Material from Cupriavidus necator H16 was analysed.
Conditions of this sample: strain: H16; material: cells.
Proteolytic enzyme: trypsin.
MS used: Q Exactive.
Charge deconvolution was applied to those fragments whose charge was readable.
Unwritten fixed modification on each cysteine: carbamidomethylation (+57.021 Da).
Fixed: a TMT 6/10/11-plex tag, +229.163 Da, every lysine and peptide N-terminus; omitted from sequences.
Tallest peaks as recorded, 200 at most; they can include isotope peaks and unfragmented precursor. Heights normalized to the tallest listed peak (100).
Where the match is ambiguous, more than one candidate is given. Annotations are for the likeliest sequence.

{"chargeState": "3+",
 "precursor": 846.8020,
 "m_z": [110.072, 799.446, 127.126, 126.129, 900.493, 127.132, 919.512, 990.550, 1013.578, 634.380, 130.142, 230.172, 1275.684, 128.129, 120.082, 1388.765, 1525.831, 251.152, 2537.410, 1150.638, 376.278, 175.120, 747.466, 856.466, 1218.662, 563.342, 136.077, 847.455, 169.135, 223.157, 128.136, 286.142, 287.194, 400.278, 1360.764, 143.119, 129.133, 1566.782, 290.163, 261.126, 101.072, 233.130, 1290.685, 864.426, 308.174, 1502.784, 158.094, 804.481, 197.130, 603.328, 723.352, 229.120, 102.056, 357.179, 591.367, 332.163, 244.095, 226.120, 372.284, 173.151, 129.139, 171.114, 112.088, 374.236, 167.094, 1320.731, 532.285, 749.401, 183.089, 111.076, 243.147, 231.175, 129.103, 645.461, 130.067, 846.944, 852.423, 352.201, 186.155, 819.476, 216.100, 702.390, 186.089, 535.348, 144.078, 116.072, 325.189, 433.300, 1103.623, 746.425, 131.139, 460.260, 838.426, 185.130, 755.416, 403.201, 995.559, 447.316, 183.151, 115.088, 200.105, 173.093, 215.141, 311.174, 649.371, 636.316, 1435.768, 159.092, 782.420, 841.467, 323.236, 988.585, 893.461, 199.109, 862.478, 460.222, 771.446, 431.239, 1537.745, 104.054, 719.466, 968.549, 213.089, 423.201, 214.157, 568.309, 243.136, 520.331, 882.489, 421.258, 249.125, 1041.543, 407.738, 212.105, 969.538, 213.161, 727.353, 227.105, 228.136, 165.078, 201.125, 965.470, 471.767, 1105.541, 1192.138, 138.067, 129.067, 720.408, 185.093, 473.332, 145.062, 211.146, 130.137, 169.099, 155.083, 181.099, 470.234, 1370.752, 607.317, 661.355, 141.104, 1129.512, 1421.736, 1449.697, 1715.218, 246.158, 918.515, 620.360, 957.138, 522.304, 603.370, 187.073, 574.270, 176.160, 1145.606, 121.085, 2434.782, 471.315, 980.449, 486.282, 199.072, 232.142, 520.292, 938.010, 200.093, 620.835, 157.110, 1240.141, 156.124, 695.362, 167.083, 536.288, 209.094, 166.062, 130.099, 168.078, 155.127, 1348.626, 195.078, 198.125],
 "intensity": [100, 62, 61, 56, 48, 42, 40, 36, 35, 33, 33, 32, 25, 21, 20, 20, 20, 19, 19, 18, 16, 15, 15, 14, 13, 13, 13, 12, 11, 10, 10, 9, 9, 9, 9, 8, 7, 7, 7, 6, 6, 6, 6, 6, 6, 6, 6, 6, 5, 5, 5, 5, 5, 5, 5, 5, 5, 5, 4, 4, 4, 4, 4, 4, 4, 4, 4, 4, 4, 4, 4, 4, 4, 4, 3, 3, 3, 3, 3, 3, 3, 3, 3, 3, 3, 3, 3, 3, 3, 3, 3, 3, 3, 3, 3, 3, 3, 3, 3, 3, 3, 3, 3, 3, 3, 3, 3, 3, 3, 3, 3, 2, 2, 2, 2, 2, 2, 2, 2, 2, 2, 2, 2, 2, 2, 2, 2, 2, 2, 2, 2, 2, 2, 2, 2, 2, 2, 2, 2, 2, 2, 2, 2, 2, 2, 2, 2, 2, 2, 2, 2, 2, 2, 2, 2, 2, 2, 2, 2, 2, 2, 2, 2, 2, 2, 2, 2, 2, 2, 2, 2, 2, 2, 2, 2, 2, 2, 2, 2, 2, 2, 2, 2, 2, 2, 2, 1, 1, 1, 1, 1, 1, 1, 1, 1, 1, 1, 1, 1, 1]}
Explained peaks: Q immonium 101.072 | H immonium 110.072 | H immonium isotope 111.076 | R-NH3 immonium 112.088 | tag reporter 126.129 | tag reporter 127.126 | tag reporter 127.132 | tag reporter 128.129 | tag reporter 128.136 | tag reporter 129.133 | tag reporter 129.139 | tag reporter 130.137 | tag reporter 130.142 | tag reporter 131.139 | Y immonium 136.077 | int LG-CO 143.119 | int AT-H2O 155.083 | y1-H2O 157.110 | y1-NH3 158.094 | int PV-CO 169.135 | int LG 171.114 | int AT 173.093 | y1 175.120 | int TP-H2O 181.099 | int AL 185.130 | int QG 186.089 | int DA 187.073 | int PV 197.130 | int TP 199.109 | int AQ 200.105 | int ID-CO 201.125 | int LT 215.141 | int LH-CO 223.157 | int ID 229.120 | intact tag 230.172 | intact tag isotope 231.175 | y2 232.142 | int GDA 244.095 | int LH 251.152 | int LGD 286.142 | b1 287.194 | int GLH 308.174 | int HLT 352.201 | int ALGD 357.179 | a2 372.284 | b2 400.278 | int GLHL 421.258 | int DGLH 423.201 | y4 431.239 | y5 532.285 | a3 535.348 | b3 563.342 | int PVATAQ 568.309 | y6 603.328 | b4 634.380 | y7 702.390 | a5 719.466 | b5 747.466 | y8-NH3 782.420 | y8 799.446 | b6 804.481 | y9-H2O 882.489 | y9 900.493 | b7 919.512 | b17^2+ 968.549 | b8 990.550 | y10-H2O 995.559 | y10 1013.578 | b9 1103.623 | y11 1150.638 | b10 1218.662 | b11 1275.684 | y13 1320.731 | b12-H2O 1370.752 | b12 1388.765 | y14 1435.768 | b13 1525.831
Peptide call: GIYALGDAIDGLHLTPVATAQGR (confidence 99%)
Observed mass: 2537.384 Da